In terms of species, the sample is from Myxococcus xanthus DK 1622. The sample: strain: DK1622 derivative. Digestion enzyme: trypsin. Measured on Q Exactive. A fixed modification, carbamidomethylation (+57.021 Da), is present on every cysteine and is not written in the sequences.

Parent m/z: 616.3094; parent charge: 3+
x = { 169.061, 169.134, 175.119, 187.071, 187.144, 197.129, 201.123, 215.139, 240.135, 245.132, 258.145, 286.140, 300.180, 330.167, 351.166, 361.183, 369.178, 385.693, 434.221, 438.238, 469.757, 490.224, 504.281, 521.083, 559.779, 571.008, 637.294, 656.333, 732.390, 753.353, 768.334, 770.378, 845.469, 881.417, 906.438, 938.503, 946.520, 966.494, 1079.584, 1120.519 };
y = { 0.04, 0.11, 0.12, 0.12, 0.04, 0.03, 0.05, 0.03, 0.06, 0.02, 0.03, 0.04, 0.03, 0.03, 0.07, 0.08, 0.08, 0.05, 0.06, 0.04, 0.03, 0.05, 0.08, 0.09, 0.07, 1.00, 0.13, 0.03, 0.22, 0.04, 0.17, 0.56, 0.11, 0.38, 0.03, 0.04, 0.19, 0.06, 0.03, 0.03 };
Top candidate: AAIRDENPVLMFEGER [50%]; AAIRDENPVIMFEGER [50%]
These differ only by I and L, which have the same mass.
Measured neutral mass: 1845.906 Da
Labelled peaks for the leading candidate: y1 175.119, y3 361.183, b7++ 385.693, b8++ 434.221, y4 490.224, y5 637.294, b6 656.333, b7-NH3 753.353, y6 768.334, b7 770.378, y7 881.417, a9 938.503, b9 966.494, b10 1079.584